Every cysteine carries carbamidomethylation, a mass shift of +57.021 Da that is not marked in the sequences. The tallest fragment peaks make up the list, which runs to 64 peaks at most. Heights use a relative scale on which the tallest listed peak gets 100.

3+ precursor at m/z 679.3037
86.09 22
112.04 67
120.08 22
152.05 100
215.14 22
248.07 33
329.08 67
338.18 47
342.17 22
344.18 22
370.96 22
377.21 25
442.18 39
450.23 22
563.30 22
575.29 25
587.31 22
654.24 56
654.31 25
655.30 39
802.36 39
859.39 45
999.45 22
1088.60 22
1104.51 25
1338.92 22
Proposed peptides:
1) [Gln->pyro-Glu]-QGCIETFISGTGFAMDYR, 0.90
Modifications: cyclisation to pyroglutamate on the N-terminus; Molecular formula: C89H130N22O29S2; Precursor mass error: +3.8 ppm; Explained intensity: 40%; Protein's organism: Escherichia coli; Measured neutral mass: 2034.889 Da
Matched peaks:
- y2, 338.18
- y6, 802.36
- y7, 859.39
- b3, 329.08
- b4, 442.18
- y9-H2O, 999.45
- b6-H2O, 654.24
- int. IET, 344.18
- imm. F, 120.08

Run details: Sampled organism(s): Escherichia coli. The sample: extract: phosphopeptide enrichment. Protease for the digest: trypsin. The data come from TripleTOF 5600.